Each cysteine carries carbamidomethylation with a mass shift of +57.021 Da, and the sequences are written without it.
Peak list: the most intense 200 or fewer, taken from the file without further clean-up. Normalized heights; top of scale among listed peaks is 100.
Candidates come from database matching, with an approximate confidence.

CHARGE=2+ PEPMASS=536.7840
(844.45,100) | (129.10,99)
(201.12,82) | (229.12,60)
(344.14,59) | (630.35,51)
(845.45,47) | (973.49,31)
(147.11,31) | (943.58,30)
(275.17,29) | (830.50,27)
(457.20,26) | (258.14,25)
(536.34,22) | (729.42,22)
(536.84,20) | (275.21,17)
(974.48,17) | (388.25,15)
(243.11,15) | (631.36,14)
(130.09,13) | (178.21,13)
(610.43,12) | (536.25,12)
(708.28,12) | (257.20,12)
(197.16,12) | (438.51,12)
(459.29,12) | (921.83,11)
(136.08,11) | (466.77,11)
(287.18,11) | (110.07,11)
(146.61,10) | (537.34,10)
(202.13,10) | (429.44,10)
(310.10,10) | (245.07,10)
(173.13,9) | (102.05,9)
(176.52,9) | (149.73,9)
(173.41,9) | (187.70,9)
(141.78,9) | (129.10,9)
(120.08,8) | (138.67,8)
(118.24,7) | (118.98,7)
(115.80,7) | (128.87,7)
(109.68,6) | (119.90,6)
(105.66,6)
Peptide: VEDVGNAIQK
P(correct): 0.99
Close rivals: none found
Modified residues: none | Elemental formula: C45H77N13O17 | Calculated monoisotopic mass: 1071.5560 Da | Mass error: -2.4 ppm | Bond coverage: 8 of 9 | Neutral mass: 1071.553 Da
Peaks accounted for: 102.05 [immonium E], 129.10 [y1-H2O], 130.09 [y1-NH3], 147.11 [y1], 201.12 [a2], 202.13 [a2 M+1], 229.12 [b2], 243.11 [internal-GNA], 245.07 [internal-ED], 258.14 [y2-NH3], 275.17 [y2], 344.14 [b3], 388.25 [y3], 459.29 [y4], 630.35 [y6], 631.36 [y6 M+1], 729.42 [y7], 844.45 [y8], 845.45 [y8 M+1], 973.49 [y9]

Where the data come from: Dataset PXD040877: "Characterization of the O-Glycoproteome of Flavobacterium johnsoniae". Taxon: Flavobacterium johnsoniae UW101. Sample details: strain: UW101; extract: SDS-PAGE gel bands, trypsin digest. Proteolytic enzyme: trypsin. Measured on Orbitrap Fusion Lumos.